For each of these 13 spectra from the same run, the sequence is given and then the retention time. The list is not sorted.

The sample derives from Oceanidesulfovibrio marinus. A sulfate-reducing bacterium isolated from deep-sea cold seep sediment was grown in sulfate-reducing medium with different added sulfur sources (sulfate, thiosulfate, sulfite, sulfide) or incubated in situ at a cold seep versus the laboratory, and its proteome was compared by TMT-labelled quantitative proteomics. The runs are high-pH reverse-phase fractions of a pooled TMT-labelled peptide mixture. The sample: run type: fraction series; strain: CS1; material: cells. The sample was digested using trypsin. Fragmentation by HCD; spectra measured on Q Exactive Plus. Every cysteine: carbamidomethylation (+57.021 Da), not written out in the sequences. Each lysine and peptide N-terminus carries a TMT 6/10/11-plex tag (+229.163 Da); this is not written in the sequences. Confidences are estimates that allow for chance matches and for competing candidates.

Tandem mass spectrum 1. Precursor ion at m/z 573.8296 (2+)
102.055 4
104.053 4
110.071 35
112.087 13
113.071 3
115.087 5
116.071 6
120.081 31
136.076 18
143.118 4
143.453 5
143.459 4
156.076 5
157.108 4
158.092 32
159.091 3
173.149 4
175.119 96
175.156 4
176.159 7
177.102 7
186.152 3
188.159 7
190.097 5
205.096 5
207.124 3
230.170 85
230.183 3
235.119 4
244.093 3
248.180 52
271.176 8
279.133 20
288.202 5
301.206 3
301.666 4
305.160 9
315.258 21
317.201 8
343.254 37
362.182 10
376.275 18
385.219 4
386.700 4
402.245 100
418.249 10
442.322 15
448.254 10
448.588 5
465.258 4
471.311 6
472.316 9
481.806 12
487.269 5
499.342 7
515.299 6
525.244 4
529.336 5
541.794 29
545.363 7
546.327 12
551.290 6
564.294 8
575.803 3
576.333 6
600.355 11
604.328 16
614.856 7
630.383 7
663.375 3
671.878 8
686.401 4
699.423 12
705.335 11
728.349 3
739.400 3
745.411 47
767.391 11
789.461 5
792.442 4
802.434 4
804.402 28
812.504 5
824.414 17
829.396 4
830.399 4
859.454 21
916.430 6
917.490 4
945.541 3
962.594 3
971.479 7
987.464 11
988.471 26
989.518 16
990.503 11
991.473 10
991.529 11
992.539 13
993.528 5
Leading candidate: IVGMDGGLR
Confidence in the match: 0.99
Explained peaks: 402.25 y4 | 175.12 y1 | 230.17 whole tag | 745.41 b5 | 343.25 b1 | 158.09 y1-NH3 | 804.40 y8 | 859.45 b7 | 315.26 a1 | 442.32 b2 | 112.09 immonium R-NH3 | 705.34 y7 | 271.18 y2-NH3 | 630.38 b4 | 499.34 b3 | 288.20 y2 | 802.43 b6 | 157.11 y1-H2O | 104.05 immonium M | 385.22 y4-NH3
Likely interfering peptide: STWYGFR (2+, m/z 573.30): 418.25 b2 | 604.33 b3 | 728.35 y5 | 767.39 b4 | 824.41 b5 | 829.40 y6 | 971.48 b6
Recorded at 32.8 min

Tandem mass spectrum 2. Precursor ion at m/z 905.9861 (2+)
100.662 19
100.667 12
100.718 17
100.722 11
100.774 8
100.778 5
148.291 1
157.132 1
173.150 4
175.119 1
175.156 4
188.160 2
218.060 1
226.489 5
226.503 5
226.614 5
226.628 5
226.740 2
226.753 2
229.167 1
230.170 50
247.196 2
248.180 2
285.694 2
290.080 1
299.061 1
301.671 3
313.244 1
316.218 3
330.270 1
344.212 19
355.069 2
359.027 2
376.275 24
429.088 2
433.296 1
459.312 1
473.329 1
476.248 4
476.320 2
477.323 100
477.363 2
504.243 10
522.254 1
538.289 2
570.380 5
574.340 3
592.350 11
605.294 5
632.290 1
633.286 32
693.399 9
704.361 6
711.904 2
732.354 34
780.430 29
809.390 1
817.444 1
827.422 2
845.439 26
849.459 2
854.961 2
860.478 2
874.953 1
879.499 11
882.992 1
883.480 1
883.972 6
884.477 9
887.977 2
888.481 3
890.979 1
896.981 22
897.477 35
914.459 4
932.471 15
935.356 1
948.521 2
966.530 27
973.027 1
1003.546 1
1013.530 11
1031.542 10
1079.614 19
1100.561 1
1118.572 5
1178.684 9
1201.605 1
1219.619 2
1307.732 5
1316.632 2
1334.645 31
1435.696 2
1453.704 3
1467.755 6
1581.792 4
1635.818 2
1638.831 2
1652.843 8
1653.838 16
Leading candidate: NCEVLSVSTDTK
Confidence in the match: 0.99
Explained peaks: 477.32 y2 | 230.17 whole tag | 897.48 precursor-NH3^2 | 732.35 b4 | 633.29 b3 | 1334.65 b10 | 780.43 y5 | 966.53 y7 | 845.44 b5 | 376.28 y1 | 896.98 precursor-H2O^2 | 1079.61 y8 | 344.21 b1 | 932.47 b6 | 879.50 y6 | 1013.53 b7-H2O | 592.35 y3 | 1031.54 b7 | 504.24 b2 | 693.40 y4 | 1178.68 y9 | 704.36 a4 | 1467.76 y11 | 605.29 a3 | 1118.57 b8 | 1307.73 y10 | 476.25 a2 | 914.46 b6-H2O | 316.22 a1 | 574.34 y3-H2O | 1316.63 b10-H2O | 1435.70 b11 | 827.42 b5-H2O | 1219.62 b9 | 948.52 y7-H2O | 1100.56 b8-H2O | 1003.55 a7 | 1201.61 b9-H2O | 817.44 a5 | 290.08 CE internal | 459.31 y2-H2O
Recorded at 29.2 min

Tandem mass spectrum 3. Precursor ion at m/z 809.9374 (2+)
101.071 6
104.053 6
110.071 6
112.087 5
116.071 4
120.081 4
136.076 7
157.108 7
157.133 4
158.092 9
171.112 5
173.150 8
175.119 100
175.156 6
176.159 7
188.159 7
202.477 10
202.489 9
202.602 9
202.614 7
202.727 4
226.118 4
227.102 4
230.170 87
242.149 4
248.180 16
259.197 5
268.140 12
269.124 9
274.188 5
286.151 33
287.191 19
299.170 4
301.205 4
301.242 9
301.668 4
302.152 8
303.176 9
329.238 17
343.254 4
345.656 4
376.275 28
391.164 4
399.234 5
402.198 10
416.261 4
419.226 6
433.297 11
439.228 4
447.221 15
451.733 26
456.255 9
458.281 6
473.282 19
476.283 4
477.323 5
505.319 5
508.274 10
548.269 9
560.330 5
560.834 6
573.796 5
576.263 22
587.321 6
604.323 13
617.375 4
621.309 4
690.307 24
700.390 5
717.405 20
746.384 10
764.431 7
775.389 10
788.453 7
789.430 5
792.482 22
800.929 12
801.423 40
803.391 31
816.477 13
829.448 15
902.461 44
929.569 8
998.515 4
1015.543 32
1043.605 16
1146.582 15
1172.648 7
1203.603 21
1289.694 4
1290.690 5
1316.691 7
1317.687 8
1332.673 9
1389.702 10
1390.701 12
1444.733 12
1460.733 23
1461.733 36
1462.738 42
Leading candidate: GCENLVLMGIQR
Confidence in the match: 0.99
Explained peaks: 175.12 y1 | 230.17 whole tag | 902.46 b6 | 801.42 precursor-NH3^2 | 286.15 y2-NH3 | 1015.54 b7 | 803.39 b5 | 690.31 b4 | 576.26 b3 | 1203.60 b9 | 717.41 y6 | 473.28 y4 | 287.19 b1 | 1043.61 y9 | 447.22 b2 | 1146.58 b8 | 604.32 y5 | 816.48 y7 | 800.93 precursor-H2O^2 | 303.18 y2 | 158.09 y1-NH3 | 456.26 y4-NH3 | 548.27 a3 | 1332.67 y11 | 1317.69 b10 M+1 | 302.15 LMG internal | 1316.69 b10 | 157.11 y1-H2O | 1172.65 y10 | 104.05 immonium M | 101.07 immonium Q | 419.23 a2 | 399.23 y3-NH3 | 259.20 a1 | 112.09 immonium R-NH3 | 171.11 GI internal | 299.17 GIQ internal | 242.15 IQ internal | 998.52 b7-NH3 | 416.26 y3
Recorded at 40.0 min

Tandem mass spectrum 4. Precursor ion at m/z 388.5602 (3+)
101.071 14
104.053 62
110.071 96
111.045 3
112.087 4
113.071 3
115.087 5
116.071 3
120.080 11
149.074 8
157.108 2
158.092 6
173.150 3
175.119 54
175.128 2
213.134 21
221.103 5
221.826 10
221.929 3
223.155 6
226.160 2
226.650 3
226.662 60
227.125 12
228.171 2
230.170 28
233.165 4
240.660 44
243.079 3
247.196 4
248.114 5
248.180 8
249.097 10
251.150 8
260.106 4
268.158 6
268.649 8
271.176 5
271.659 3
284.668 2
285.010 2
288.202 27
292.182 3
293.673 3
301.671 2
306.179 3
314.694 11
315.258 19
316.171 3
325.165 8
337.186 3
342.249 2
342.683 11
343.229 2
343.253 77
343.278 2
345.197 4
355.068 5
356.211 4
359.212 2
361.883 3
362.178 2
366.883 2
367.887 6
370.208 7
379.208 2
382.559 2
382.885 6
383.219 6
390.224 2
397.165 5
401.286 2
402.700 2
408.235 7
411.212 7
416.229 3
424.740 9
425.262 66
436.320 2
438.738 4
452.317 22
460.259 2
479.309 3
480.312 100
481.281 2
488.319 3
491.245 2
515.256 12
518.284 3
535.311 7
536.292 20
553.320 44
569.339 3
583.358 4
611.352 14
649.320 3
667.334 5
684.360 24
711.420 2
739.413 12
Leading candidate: LHMQHIR
Confidence in the match: 0.99
Explained peaks: 480.31 b2 | 110.07 immonium H | 343.25 b1 | 425.26 y3 | 104.05 immonium M | 175.12 y1 | 240.66 b2^2 | 553.32 y4 | 230.17 whole tag | 288.20 y2 | 684.36 y5 | 452.32 a2 | 213.13 y3^2 | 536.29 y4-NH3 | 315.26 a1 | 101.07 immonium Q | 611.35 b3 | 739.41 b4 | 342.68 y5^2 | 268.65 y4-NH3^2 | 251.15 HI internal | 411.21 y6^2 | 535.31 y4-H2O | 370.21 b4^2 | 408.24 y3-NH3 | 383.22 precursor-NH3^3 M+1 | 223.16 HI-CO internal | 158.09 y1-NH3 | 382.89 precursor-NH3^3 | 271.18 y2-NH3 | 397.17 HMQ internal | 667.33 y5-NH3 | 583.36 a3 | 112.09 immonium R-NH3 | 260.11 MQ internal | 438.74 b5^2 | 306.18 b3^2 | 402.70 y6-NH3^2 | 711.42 a4 | 379.21 QHI internal | 157.11 y1-H2O | 382.56 precursor-H2O^3
Recorded at 12.8 min

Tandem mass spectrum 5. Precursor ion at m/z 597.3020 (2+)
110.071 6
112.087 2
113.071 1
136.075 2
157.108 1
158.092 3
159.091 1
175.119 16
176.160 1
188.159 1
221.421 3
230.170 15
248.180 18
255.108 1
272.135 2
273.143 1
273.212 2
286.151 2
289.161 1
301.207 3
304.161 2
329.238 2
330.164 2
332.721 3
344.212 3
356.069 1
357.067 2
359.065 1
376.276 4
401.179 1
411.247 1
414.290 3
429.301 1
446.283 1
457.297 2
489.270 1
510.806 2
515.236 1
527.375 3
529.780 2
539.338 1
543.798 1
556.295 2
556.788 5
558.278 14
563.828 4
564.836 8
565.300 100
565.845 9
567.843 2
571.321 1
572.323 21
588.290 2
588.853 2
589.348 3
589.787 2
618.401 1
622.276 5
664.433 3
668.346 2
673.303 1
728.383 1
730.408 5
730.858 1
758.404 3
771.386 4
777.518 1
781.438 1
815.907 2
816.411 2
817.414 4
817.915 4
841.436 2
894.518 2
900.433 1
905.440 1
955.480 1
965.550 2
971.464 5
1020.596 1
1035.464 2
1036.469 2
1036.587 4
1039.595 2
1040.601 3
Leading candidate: NLDWM[+15.9949]NR
Confidence in the match: 0.99
Explained peaks: 565.30 precursor-CH4SO^2 | 572.32 b3 | 175.12 y1 | 230.17 whole tag | 558.28 y4-CH4SO | 730.41 a4 | 622.28 y4 | 344.21 b1 | 758.40 b4 | 158.09 y1-NH3 | 272.14 y2-NH3 | 588.29 precursor-H2O^2 | 112.09 immonium R-NH3 | 457.30 b2 | 841.44 b5-CH4SO | 289.16 y2 | 159.09 immonium W | 429.30 a2 | 905.44 b5 | 157.11 y1-H2O | 673.30 y5-CH4SO | 955.48 b6-CH4SO
Likely interfering peptide: ALLHINER (2+, m/z 597.86): 304.16 y2 | 414.29 b2 | 527.38 b3 | 664.43 b4 | 668.35 y5 | 777.52 b5 | 894.52 y7 | 1020.60 b7
Recorded at 24.5 min

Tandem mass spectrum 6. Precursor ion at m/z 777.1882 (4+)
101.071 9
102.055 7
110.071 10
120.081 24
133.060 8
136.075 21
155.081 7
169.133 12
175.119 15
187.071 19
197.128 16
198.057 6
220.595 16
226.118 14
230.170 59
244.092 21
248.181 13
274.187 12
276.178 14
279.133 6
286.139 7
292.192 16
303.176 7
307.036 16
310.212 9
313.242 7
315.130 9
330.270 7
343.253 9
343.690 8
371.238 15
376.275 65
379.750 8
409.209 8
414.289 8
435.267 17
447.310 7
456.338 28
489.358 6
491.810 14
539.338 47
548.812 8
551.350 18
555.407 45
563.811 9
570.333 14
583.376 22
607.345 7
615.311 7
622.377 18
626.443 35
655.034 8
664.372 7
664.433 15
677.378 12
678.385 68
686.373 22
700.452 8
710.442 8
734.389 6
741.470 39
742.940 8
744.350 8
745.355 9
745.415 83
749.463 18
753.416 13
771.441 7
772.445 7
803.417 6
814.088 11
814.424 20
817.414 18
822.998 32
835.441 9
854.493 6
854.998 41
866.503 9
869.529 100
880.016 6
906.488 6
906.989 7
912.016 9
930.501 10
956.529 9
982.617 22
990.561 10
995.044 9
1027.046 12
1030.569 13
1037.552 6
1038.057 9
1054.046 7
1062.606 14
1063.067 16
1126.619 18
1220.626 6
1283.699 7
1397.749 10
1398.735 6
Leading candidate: LIVADQIADDNPQKPVLMM[+15.9949]YK
Confidence in the match: 0.98
Explained peaks: 869.53 b6 | 376.28 y1 | 230.17 whole tag | 539.34 y2 | 555.41 b3 | 855.00 y10^2 | 741.47 b5 | 626.44 b4 | 823.00 y10-CH4SO^2 | 456.34 b2 | 686.37 y3 | 583.38 PQK internal | 982.62 b7 | 136.08 immonium Y | 1126.62 y7 | 622.38 y3-CH4SO | 817.41 y4 | 570.33 y10^3 | 1030.57 b15-NH3^2 | 753.42 y4-CH4SO | 1027.05 y13^2 | 930.50 y5 | 990.56 b14^2 | 1397.75 b11 | 310.21 PVL internal | 995.04 y13-CH4SO^2 | 101.07 immonium Q | 866.50 y5-CH4SO | 563.81 y7^2 | 315.13 ADQ internal | 343.25 b1 | 912.02 y11^2 | 343.69 y3^2 | 409.21 y4^2 | 286.14 VAD internal | 1054.05 y14-NH3^2 | 1283.70 b10 | 880.02 y11-CH4SO^2
Recorded at 49.4 min

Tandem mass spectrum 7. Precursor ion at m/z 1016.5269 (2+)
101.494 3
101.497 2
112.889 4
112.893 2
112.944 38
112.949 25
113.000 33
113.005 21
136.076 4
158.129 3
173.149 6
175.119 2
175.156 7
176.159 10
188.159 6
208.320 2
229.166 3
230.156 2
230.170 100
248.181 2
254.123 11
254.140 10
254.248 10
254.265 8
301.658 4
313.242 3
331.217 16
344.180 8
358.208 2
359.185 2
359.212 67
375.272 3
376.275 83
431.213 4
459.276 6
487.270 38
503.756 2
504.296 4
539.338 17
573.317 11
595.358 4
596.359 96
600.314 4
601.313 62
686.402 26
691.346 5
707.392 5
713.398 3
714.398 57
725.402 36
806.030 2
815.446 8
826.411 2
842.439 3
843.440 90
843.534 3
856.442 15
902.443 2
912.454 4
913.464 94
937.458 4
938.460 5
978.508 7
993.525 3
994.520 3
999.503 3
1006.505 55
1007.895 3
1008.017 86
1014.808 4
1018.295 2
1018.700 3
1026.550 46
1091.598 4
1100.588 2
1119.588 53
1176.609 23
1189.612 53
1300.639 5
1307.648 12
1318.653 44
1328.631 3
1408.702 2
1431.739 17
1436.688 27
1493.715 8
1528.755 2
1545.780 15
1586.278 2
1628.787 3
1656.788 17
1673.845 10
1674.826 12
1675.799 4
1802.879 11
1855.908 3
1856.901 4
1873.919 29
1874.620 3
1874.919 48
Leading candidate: EQNIEYLGMEGYK
Confidence in the match: 0.99
Explained peaks: 230.17 whole tag | 596.36 y3 | 913.46 y6 | 843.44 b5 | 1008.02 precursor-NH3^2 | 376.28 y1 | 359.21 b1 | 601.31 b3 | 714.40 b4 | 1006.51 b6 | 1189.61 y8 | 1119.59 b7 | 1026.55 y7 | 1318.65 y9 | 487.27 b2 | 725.40 y4 | 1436.69 b10 | 686.40 a4 | 1176.61 b8 | 1656.79 b12 | 539.34 y2 | 1431.74 y10 | 331.22 a1 | 856.44 y5 | 1545.78 y11 | 1307.65 b9 | 573.32 a3 | 1673.85 y12 | 815.45 a5 | 1493.72 b11 | 978.51 a6 | 459.28 a2 | 707.39 y4-H2O | 1300.64 y9-H2O | 136.08 immonium Y | 1091.60 a7 | 1628.79 a12 | 1408.70 a10 | 826.41 b5-NH3 | 1528.76 y11-NH3
Recorded at 39.3 min

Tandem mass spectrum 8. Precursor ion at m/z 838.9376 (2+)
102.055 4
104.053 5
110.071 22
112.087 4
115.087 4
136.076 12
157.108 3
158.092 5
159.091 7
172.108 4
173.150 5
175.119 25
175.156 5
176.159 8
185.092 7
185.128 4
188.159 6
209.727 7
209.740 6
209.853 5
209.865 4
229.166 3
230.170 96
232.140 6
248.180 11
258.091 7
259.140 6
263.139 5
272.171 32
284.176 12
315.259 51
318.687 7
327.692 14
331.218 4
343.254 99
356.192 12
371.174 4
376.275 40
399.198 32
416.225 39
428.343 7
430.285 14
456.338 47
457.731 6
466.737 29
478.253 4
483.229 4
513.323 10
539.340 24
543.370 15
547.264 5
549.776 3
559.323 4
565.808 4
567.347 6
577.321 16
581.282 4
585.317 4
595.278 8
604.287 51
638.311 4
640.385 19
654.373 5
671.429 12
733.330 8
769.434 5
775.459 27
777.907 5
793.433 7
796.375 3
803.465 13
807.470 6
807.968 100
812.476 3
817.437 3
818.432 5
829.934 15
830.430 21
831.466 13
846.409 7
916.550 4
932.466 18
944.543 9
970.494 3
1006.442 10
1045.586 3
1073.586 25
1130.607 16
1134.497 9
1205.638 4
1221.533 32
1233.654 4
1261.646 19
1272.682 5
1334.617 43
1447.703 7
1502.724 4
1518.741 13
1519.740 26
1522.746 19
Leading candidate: IISQCLEGMPSGR
Confidence in the match: 0.99
Explained peaks: 343.25 b1 | 230.17 whole tag | 315.26 a1 | 604.29 y6 | 456.34 b2 | 1334.62 y12 | 416.23 y4 | 399.20 y4-NH3 | 1221.53 y11 | 175.12 y1 | 1073.59 b7 | 830.43 precursor-NH3^2 | 1261.65 b9 | 1130.61 b8 | 543.37 b3 | 829.93 precursor-H2O^2 | 803.47 a5 | 831.47 b5 | 671.43 b4 | 1006.44 y9 | 944.54 b6 | 1134.50 y10 | 733.33 y7 | 846.41 y8 | 428.34 a2 | 185.09 PS internal | 232.14 y2 | 158.09 y1-NH3 | 547.26 y5 | 104.05 immonium M | 102.06 immonium E | 916.55 a6 | 112.09 immonium R-NH3 | 1233.65 a9 | 157.11 y1-H2O | 1045.59 a7
Recorded at 36.1 min

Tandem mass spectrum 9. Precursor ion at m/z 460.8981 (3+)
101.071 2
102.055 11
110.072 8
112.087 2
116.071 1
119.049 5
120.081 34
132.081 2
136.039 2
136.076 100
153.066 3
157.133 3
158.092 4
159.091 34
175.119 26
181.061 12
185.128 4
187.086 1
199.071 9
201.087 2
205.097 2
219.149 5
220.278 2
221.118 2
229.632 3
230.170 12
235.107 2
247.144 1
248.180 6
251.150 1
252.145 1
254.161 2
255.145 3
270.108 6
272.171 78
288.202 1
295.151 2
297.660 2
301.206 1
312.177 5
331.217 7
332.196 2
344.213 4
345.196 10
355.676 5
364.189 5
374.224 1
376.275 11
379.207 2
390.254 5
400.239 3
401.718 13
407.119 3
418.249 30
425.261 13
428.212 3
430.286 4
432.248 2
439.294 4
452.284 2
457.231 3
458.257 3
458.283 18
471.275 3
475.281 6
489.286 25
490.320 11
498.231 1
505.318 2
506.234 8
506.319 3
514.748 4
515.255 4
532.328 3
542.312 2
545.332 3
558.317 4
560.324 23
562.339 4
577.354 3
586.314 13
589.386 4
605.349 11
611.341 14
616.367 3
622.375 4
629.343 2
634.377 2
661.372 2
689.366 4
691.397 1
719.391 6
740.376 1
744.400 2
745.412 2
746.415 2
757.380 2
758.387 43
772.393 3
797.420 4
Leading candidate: DLFNM[+15.9949]QDPR
Confidence in the match: 0.99
Explained peaks: 272.17 y2 | 120.08 immonium F | 175.12 y1 | 458.28 b2 | 230.17 whole tag | 605.35 b3 | 345.20 b1 | 719.39 b4 | 430.29 a2 | 158.09 y1-NH3 | 515.26 y4 | 255.15 y2-NH3 | 577.35 a3 | 101.07 immonium Q | 112.09 immonium R-NH3 | 254.16 y2-H2O | 691.40 a4 | 498.23 y4-NH3
Likely interfering peptide: AMIAEAGEK (3+, m/z 459.93): 376.28 y1 | 432.25 b2 | 505.32 y2 | 545.33 b3 | 562.34 y3 | 616.37 b4 | 745.41 b5
Recorded at 26.7 min

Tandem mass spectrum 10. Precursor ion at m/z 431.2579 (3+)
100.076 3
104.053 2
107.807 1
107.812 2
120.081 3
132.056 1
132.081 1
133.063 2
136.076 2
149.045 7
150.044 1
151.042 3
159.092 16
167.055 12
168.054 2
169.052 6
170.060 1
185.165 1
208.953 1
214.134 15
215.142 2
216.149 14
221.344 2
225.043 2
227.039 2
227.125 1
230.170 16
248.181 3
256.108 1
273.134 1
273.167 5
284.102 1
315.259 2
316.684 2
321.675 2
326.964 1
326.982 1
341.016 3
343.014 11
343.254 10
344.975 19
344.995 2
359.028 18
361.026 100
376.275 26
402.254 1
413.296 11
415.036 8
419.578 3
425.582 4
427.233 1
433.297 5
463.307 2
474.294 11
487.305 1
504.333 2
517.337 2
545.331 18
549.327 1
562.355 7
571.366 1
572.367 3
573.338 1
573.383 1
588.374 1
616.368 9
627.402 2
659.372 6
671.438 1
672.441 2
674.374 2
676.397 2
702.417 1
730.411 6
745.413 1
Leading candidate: LMAANWK
Confidence in the match: 0.99
Explained peaks: 376.28 y1 | 545.33 b3 | 230.17 whole tag | 159.09 immonium W | 474.29 b2 | 343.25 b1 | 616.37 b4 | 562.36 y2 | 730.41 b5 | 659.37 y3-NH3 | 273.17 y2-NH3^2 | 425.58 precursor-NH3^3 | 315.26 a1 | 676.40 y3 | 517.34 a3 | 104.05 immonium M | 702.42 a5 | 588.37 a4
Recorded at 39.3 min

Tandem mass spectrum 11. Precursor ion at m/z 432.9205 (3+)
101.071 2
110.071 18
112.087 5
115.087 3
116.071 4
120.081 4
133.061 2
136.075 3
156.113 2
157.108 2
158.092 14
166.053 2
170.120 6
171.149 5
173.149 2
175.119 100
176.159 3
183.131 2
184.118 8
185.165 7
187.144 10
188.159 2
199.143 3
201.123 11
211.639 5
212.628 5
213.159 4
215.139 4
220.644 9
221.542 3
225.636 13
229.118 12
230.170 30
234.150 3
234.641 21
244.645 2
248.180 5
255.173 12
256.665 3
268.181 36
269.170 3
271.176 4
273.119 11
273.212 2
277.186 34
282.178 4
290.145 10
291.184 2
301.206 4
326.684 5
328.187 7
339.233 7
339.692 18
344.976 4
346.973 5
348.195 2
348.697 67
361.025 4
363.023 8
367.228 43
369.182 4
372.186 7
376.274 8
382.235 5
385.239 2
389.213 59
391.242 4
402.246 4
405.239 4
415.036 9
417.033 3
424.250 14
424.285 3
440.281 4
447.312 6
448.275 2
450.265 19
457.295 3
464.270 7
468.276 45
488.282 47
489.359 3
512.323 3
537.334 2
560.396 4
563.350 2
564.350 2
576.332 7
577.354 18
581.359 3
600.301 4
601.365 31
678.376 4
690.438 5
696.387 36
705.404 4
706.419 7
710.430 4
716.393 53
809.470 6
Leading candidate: HTIDLVVDR
Confidence in the match: 0.99
Explained peaks: 175.12 y1 | 348.70 b4^2 | 389.21 y3 | 716.39 y6 | 488.28 y4 | 468.28 b2 | 367.23 b1 | 696.39 b4 | 601.37 y5 | 230.17 whole tag | 234.64 b2^2 | 450.27 b2-H2O | 110.07 immonium H | 339.69 b4-H2O^2 | 158.09 y1-NH3 | 225.64 b2-H2O^2 | 229.12 ID internal | 273.12 y2-NH3 | 201.12 ID-CO internal | 187.14 TI-CO internal | 290.15 y2 | 184.12 b1^2 | 185.17 LV-CO internal | 372.19 y3-NH3 | 339.23 a1 | 328.19 DLV internal | 809.47 b5 | 112.09 immonium R-NH3 | 171.15 VV-CO internal | 282.18 b3-H2O^2 | 213.16 LV internal | 405.24 b5^2 | 678.38 b4-H2O | 215.14 TI internal | 440.28 a2 | 581.36 b3 | 199.14 VV internal | 291.18 b3^2 | 157.11 y1-H2O | 244.65 y4^2 | 563.35 b3-H2O
Recorded at 26.2 min

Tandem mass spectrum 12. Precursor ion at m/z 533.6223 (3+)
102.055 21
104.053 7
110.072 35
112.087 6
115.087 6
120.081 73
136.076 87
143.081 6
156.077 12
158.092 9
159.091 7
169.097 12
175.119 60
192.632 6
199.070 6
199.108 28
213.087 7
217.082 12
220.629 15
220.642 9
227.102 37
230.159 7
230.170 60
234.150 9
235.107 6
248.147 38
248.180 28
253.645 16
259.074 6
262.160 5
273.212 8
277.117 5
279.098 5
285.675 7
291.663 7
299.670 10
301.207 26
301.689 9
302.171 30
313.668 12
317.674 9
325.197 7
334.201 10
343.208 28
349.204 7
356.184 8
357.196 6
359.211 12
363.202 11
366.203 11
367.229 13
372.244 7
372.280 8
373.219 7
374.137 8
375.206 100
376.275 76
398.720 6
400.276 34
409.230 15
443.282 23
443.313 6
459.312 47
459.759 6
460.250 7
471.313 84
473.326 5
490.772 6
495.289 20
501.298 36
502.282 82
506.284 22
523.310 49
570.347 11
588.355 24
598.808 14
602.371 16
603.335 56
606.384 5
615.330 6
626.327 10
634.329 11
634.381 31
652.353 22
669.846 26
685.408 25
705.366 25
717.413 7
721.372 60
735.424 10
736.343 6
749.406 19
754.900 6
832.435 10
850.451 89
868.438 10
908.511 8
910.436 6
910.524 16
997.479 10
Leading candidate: AVAYTDPEM[+15.9949]K
Confidence in the match: 0.99
Explained peaks: 375.21 y4^2 | 850.45 b6 | 136.08 immonium Y | 471.31 b3 | 376.28 y1 | 230.17 whole tag | 523.31 y2 | 459.31 y2-CH4SO | 400.28 b2 | 634.38 b4 | 343.21 y4-CH4SO^2 | 301.21 b1 | 685.41 y4-CH4SO | 588.36 y3-CH4SO | 506.28 y2-NH3 | 652.35 y3 | 102.06 immonium E | 749.41 y4 | 253.65 y2-NH3^2 | 366.20 y4-H2O^2 | 735.42 b5 | 832.44 b6-H2O | 317.67 y3-H2O^2 | 273.21 a1 | 372.28 a2 | 374.14 PEM[+15.9949] internal | 104.05 immonium M | 230.16 y2-CH4SO^2 | 717.41 b5-H2O | 443.31 a3 | 606.38 a4 | 262.16 y2^2
Recorded at 24.2 min

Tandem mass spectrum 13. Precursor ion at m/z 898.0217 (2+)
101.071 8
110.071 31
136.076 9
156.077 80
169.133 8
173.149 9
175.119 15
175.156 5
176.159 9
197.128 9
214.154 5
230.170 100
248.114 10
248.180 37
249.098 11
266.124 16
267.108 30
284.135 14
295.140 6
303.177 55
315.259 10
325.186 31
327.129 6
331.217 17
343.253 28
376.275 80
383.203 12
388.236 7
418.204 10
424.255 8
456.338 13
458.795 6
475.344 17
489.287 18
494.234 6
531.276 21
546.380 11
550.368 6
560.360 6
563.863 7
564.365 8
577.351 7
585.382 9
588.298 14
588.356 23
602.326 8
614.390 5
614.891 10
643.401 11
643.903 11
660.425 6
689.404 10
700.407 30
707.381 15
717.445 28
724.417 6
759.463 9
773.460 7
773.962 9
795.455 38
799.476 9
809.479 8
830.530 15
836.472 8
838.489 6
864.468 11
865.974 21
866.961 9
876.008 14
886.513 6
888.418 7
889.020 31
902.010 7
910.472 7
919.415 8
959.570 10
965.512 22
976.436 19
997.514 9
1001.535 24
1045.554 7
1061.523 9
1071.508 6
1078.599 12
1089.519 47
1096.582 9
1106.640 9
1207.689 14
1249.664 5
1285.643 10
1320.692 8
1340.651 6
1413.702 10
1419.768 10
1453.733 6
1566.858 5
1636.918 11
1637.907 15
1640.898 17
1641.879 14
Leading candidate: TGTVTFEIGNAVK
Confidence in the match: 0.99
Explained peaks: 230.17 whole tag | 376.28 y1 | 889.02 precursor-H2O^2 | 717.45 y5 | 588.36 b4 | 965.51 b7 | 489.29 b3 | 475.34 y2 | 331.22 b1 | 830.53 y6 | 1207.69 y9 | 1078.60 b8 | 643.40 y4-NH3 | 546.38 y3 | 1419.77 b12 | 689.40 b5 | 959.57 y7 | 1106.64 y8 | 836.47 b6 | 1320.69 b11 | 388.24 b2 | 660.43 y4 | 560.36 a4 | 1249.66 b10
Recorded at 41.7 min